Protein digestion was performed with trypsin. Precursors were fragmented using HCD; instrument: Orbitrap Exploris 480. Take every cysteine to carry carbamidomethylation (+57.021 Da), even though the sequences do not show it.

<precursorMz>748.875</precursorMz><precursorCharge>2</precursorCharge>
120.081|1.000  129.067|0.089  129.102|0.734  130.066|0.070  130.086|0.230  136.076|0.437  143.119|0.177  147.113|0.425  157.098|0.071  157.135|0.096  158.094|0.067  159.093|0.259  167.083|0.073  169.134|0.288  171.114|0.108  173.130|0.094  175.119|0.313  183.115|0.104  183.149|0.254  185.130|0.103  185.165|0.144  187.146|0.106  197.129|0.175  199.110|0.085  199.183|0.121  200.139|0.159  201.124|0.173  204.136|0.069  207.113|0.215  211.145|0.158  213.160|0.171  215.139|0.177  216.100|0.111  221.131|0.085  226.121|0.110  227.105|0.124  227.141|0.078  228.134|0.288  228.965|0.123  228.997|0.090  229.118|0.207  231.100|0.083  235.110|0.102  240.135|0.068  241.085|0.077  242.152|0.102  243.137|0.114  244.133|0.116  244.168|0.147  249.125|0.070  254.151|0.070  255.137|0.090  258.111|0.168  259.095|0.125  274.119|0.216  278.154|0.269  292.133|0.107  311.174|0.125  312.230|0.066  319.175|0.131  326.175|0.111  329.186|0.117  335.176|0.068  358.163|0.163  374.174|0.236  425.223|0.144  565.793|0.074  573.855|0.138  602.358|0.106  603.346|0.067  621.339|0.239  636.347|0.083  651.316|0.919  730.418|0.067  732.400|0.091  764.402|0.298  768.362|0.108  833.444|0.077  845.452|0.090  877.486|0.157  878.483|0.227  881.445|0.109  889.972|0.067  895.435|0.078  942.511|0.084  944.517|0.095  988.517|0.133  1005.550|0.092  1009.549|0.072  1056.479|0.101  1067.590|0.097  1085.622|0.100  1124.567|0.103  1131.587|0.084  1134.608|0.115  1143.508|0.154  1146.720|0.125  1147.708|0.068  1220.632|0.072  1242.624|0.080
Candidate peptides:
1. FSGAEQIIPEFMK, probability 99%
Modifications: none; Calculated monoisotopic mass: 1495.7381 Da; Share of listed intensity explained: 36%; Bonds covered: 10 of 12; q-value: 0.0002; Observed mass: 1495.735 Da; Order not fixed by the main ion series: F1-S2, P9-E10
Peak assignments: 147.113: y1, 278.154: y2, 425.223: y3, 651.316: y5, 764.402: y6, 877.486: y7, 1005.550: y8, 1134.608: y9, 235.110: b2, 292.133: b3, 129.102: y1-H2O, 130.086: y1-NH3, 988.517: y8-NH3, 274.119: b3-H2O, 207.113: a2, 216.100: internal SGA, 258.111: internal GAE, 374.174: internal PEF, 120.081: imm. F